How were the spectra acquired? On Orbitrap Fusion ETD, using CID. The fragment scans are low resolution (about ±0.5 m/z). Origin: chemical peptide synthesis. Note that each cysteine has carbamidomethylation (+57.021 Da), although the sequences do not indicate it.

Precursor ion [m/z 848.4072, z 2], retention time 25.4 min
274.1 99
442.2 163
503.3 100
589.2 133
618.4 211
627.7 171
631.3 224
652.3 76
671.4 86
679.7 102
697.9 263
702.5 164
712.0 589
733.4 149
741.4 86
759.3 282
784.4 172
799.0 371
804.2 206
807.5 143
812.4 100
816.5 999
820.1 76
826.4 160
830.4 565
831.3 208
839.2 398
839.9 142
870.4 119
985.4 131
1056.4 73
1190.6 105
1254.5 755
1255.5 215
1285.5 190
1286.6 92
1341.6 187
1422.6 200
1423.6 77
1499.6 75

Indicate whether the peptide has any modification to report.
Yes, list oxidation on M10.

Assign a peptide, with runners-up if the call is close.
VPSASPTADM[Oxidation]AGALHPSA (firm, 99%)

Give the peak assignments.
274.1 = y3; 442.2 = b5; 627.7 = y13^2; 652.3 = y7; 671.4 = y14^2; 697.9 = y15-H2O^2; 712.0 = b15^2; 741.4 = y16-H2O^2; 799.0 = y17^2; 826.4 = b9; 839.2 = parent-H2O^2; 870.4 = y9; 985.4 = y10; 1056.4 = y11; 1254.5 = y13; 1255.5 = y13 M+1; 1285.5 = b14; 1286.6 = b14 M+1; 1341.6 = y14; 1422.6 = b15; 1423.6 = b15 M+1; 1499.6 = y16

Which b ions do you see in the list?
b5, b9, b14 and b15.

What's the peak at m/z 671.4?
m/z 671.4 represents y14^2, namely the last 14 residues (SPTADMAGALHPSA), charge 2+.

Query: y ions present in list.
y3, y7, y9, y10, y11, y13, y14, y16 and y17.